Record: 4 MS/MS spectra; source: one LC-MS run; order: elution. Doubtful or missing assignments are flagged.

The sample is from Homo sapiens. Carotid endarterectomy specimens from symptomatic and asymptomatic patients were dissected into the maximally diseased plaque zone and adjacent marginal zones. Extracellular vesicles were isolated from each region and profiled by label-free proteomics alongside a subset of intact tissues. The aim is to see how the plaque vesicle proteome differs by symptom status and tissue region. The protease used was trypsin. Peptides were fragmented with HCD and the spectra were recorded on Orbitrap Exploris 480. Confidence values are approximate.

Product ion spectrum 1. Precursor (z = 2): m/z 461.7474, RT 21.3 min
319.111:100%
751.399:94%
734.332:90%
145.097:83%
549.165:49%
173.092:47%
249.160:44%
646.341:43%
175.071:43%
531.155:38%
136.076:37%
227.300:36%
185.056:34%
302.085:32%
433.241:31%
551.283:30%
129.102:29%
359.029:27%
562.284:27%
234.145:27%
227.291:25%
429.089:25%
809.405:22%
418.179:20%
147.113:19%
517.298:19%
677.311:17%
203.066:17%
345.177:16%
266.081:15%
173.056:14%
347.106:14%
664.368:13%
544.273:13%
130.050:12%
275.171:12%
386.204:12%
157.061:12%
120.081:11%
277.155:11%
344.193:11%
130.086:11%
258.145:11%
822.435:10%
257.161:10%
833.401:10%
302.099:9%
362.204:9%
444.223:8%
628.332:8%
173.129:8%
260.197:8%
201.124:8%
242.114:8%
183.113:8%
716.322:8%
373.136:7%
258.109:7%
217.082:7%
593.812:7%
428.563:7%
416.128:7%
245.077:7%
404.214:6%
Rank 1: LYEAGELK (55%); else YIEELQK (30%); else none of these (15%)
Fragment annotation, assuming the first: y1-H2O 129.102, y1-NH3 130.086, immonium Y 136.076, y1 147.113, a2 249.160, y2 260.197, b2 277.155, y5 517.298, y6-H2O 628.332, y6 646.341, y7 809.405

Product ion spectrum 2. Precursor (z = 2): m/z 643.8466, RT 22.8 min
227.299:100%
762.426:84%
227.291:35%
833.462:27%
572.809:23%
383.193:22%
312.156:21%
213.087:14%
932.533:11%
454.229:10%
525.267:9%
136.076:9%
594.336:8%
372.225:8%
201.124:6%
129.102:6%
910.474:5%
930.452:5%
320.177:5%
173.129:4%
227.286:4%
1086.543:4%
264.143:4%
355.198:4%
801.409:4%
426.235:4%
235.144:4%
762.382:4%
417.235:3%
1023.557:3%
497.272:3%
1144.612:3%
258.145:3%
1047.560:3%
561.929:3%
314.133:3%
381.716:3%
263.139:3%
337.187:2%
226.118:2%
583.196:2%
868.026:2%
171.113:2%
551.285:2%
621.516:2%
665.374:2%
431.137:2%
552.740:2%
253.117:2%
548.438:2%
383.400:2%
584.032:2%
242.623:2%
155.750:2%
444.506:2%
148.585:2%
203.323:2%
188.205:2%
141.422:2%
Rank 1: AAPDVAPAPGPAPR (99%)
Fragment annotation: int APG 226.118, int PDV 312.156, int APAP 337.187, y8++ 381.716, int APDV 383.193, y9++ 417.235, a5 426.235, b5 454.229, a6 497.272, b6 525.267, int PDVAPA 551.285, y12++ 572.809, y6 594.336, y7 665.374, y8 762.426, y9 833.462, y10 932.533, y11 1047.560, y12 1144.612

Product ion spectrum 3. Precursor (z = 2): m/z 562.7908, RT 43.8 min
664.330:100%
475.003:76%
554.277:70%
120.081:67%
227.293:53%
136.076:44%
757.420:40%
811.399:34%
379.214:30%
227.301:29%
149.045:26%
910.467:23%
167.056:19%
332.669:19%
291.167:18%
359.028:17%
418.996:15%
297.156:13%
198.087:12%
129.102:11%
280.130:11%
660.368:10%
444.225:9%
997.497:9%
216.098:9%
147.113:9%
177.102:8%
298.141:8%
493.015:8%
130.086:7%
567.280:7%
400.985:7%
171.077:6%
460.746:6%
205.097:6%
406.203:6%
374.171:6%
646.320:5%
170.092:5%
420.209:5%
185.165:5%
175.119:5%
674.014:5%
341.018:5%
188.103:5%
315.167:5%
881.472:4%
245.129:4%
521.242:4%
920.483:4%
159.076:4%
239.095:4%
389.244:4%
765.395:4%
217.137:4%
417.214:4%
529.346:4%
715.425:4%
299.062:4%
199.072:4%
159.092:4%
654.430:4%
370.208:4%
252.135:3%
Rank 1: GFYPGSIEVR (50%); else none of these (50%)
Fragment annotation: immonium F 120.081, immonium Y 136.076, y1 175.119, a2 177.102, b2 205.097, y7-H2O++ 370.208, y7++ 379.214, y8++ 460.746, precursor-NH3++ 554.277, y6 660.368, y7 757.420, y8 920.483

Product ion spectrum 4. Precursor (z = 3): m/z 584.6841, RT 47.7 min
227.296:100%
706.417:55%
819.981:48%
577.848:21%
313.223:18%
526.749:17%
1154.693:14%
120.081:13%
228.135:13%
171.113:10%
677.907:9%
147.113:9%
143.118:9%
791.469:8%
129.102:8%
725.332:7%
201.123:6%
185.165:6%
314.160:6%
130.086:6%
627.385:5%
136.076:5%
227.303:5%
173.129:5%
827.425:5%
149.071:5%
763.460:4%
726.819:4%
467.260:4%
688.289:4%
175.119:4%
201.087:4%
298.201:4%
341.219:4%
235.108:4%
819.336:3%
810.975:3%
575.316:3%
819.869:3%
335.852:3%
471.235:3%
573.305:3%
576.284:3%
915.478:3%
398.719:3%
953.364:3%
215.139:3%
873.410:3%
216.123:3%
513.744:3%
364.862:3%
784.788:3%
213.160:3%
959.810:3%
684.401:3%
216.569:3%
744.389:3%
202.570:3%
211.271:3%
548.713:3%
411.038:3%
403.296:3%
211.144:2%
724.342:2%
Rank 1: IGGIGTVPVGRVETGVLK (90%)
Fragment annotation: y1-H2O 129.102, y1-NH3 130.086, a2 143.118, y1 147.113, b2 171.113, int TV-CO 173.129, int VL-CO 185.165, int TV 201.123, int VL 213.160, b3 228.135, a4 313.223, b4 341.219, y11++ 577.848, y12++ 627.385, y13++ 677.907, y14++ 706.417, y16++ 791.469, y17-H2O++ 810.975, y17++ 819.981, y11 1154.693